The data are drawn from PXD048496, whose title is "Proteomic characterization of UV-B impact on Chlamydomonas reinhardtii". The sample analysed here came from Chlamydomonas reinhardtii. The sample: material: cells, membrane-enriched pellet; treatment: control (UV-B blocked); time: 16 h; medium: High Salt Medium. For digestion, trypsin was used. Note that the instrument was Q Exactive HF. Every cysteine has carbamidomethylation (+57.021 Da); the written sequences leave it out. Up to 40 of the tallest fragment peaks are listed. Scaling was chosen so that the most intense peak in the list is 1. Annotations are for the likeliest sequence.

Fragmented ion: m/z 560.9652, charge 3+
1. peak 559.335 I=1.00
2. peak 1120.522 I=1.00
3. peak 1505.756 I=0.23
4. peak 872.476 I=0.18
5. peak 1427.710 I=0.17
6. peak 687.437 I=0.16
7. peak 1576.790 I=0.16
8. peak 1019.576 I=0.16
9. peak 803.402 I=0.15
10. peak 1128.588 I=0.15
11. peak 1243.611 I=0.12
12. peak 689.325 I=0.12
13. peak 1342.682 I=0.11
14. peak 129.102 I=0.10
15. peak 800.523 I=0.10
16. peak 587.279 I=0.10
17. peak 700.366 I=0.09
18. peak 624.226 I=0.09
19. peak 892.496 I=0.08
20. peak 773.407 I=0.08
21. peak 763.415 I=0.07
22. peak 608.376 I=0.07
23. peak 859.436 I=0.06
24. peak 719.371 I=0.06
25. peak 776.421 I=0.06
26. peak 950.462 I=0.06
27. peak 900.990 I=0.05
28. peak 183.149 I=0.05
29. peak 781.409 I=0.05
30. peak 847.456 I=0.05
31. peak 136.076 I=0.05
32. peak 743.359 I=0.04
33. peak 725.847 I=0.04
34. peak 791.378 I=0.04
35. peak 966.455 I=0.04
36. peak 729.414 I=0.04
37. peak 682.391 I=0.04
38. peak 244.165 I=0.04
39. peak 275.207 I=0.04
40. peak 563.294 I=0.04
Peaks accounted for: 275.207 -> y2 +KK | 687.437 -> y6 | 800.523 -> y7 +L | 624.226 -> b5 | 129.102 -> y1-H2O | 700.366 -> y12-NH3++
Candidate sequences:
1) [Formyl]-HVDEDEKLALLDKK, 40%
2) other, 60%
Precursor neutral mass: 1679.874 Da